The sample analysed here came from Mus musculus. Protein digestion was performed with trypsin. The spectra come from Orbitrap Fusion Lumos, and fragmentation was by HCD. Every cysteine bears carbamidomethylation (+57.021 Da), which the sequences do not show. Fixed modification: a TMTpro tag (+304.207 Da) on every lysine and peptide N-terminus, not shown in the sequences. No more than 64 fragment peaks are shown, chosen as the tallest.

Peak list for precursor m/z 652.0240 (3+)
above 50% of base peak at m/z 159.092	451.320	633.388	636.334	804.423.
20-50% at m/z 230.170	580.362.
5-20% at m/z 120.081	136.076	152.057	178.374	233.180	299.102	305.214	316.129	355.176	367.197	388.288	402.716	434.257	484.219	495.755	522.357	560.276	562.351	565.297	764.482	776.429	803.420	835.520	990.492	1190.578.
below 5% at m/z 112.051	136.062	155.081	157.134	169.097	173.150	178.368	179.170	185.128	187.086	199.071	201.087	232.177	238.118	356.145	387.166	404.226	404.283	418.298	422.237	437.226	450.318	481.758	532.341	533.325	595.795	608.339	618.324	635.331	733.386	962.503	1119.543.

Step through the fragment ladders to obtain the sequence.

The precursor's neutral mass is 1953.050 Da, given m/z 652.0240 and charge 3+.

Beginning at water plus a proton (19.018), read the y ions from the C-terminus:
y1 451.320: +432.302 = K(+304.21)
y2 580.362: +129.042 = E
y4 764.482: +184.120 = a gap that fits A + L/I (order open)
y5 835.520: +71.038 = A
Interval from the last y ion to the full peptide (MH+): 1118.54 = residues left unassigned

The b ladder begins at 1.007 (a proton) and is read from the N-terminus:
b1 434.257: +433.250 = E with the terminal +304.21
b2 565.297: +131.040 = M
b3 636.334: +71.037 = A
b4 733.386: +97.052 = P
b5 804.423: +71.037 = A
b7 1119.543: +315.120 = a gap that fits E + W (order open)
b8 1190.578: +71.035 = A

Reading, N- to C-terminus: EMAPA<315.120>A<184.120>EK (unresolved stretches are given as masses).

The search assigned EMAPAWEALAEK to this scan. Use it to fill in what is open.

315.120 Da is WE, whose residues add up to 315.122.
184.120 Da is LA, whose residues add up to 184.121.
Its calculated mass is 1953.053 Da, and the precursor gives 1953.050.

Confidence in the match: very high
Peak identities:
- 451.320: y(1)
- 580.362: y(2)
- 764.482: y(4)
- 835.520: y(5)
- 434.257: b(1)
- 565.297: b(2)
- 636.334: b(3)
- 733.386: b(4)
- 804.423: b(5)
- 1119.543: b(7)
- 1190.578: b(8)
- 562.351: y(2)-18
- 633.388: y(3)-18
- 618.324: b(3)-18
- 608.339: a(3)
- 776.429: a(5)
- 157.134: int. AL-28
- 169.097: int. AP
- 185.128: int. AL
- 201.087: int. EA
- 316.129: int. WE
- 355.176: int. PAW
- 387.166: int. AWE
- 484.219: int. PAWE
- 159.092: Imm-W
- 305.214: intact tag